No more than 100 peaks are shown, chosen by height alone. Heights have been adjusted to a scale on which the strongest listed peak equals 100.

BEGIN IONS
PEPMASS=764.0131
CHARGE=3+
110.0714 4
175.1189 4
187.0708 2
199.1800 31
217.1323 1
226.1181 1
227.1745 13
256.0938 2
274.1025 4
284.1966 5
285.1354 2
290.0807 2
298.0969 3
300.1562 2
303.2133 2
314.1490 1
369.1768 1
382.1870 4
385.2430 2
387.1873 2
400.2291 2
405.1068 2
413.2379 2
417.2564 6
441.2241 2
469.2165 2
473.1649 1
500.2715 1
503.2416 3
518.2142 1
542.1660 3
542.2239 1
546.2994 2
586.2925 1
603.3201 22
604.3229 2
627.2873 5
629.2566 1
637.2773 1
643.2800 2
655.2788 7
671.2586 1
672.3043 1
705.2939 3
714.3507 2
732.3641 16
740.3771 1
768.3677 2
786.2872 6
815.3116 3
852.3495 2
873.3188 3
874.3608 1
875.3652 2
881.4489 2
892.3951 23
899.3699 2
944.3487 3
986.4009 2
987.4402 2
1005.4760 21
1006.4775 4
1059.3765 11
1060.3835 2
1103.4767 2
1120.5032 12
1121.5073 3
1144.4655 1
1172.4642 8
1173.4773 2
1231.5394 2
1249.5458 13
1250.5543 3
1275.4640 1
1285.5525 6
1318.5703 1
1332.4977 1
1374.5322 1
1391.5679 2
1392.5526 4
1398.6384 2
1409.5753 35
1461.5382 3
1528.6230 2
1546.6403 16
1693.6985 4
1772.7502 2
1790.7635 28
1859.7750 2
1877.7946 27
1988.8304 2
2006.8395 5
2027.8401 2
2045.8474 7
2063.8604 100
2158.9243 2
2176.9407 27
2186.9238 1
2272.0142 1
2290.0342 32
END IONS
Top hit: LLGESPFHC[+57.0215]EDLC[+57.0215]EGENKR, probability 99%
Modified residues: carbamidomethylation on C9 and carbamidomethylation on C13 | Calculated mass: 2289.0154 Da | Precursor error: +0.9 ppm | Cleavages seen: 18 of 18 | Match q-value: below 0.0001 | Measured neutral mass: 2289.017 Da | Order taken from the database: none
Peak assignments:
m/z 110.0714: imm(H)
m/z 175.1189: y1
m/z 187.0708: int(GE)
m/z 199.1800: a2
m/z 227.1745: b2
m/z 256.0938: int(GES-H2O)
m/z 274.1025: int(GES)
m/z 284.1966: b3
m/z 285.1354: int(FH)
m/z 290.0807: int(C[+57.0215]E)
m/z 298.0969: int(HC[+57.0215])
m/z 300.1562: int(LGE)
m/z 303.2133: y2
m/z 382.1870: int(PFH)
m/z 385.2430: a4
m/z 387.1873: int(LGES)
m/z 400.2291: y3-NH3
m/z 405.1068: int(C[+57.0215]ED)
m/z 413.2379: b4
m/z 417.2564: y3
m/z 441.2241: b8^2
m/z 469.2165: int(SPFH)
m/z 500.2715: b5
m/z 503.2416: y8^2
m/z 542.1660: int(HC[+57.0215]ED)
m/z 546.2994: y4
m/z 586.2925: y5-NH3
m/z 603.3201: y5
m/z 604.3229: y5 M+1
m/z 643.2800: b11^2
m/z 671.2586: int(PFHC[+57.0215]E)
m/z 705.2939: y11^2
m/z 714.3507: y6-H2O
m/z 732.3641: y6
m/z 786.2872: int(PFHC[+57.0215]ED)
m/z 875.3652: y7-NH3
m/z 881.4489: b8
m/z 892.3951: y7
m/z 1005.4760: y8
m/z 1006.4775: y8 M+1
m/z 1103.4767: y9-NH3
m/z 1120.5032: y9
m/z 1121.5073: y9 M+1
m/z 1231.5394: y10-H2O
m/z 1249.5458: y10
m/z 1250.5543: y10 M+1
m/z 1285.5525: b11
m/z 1391.5679: y11-H2O
m/z 1392.5526: y11-NH3
m/z 1398.6384: b12
m/z 1409.5753: y11
m/z 1528.6230: y12-H2O
m/z 1546.6403: y12
m/z 1693.6985: y13
m/z 1772.7502: y14-H2O
m/z 1790.7635: y14
m/z 1859.7750: y15-H2O
m/z 1877.7946: y15
m/z 1988.8304: y16-H2O
m/z 2006.8395: y16
m/z 2045.8474: y17-H2O
m/z 2063.8604: y17
m/z 2158.9243: y18-H2O
m/z 2176.9407: y18
m/z 2290.0342: precursor

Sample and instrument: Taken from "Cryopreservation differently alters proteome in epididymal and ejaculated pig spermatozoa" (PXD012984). Sampled organism(s): Sus scrofa domesticus. Conditions of this sample: material: spermatozoa. Proteins were cut into peptides with trypsin. Acquired on TripleTOF 5600.